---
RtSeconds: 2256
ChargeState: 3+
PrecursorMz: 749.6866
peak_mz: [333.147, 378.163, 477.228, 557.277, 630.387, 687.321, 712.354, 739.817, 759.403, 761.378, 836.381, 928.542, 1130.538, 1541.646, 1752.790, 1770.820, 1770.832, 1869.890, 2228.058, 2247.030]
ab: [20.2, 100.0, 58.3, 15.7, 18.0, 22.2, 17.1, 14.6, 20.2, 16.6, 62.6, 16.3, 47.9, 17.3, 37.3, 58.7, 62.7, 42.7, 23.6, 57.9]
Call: unidentified
Precursor neutral mass: 2246.038 Da

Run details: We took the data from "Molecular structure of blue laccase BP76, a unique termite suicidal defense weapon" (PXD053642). The origin of the sample is Neocapritermes taracua. Experimental condition: material: purified blue laccase BP76 protein; extract: LysC and trypsin digest. The digesting enzyme was trypsin. Data acquired on timsTOF SCP.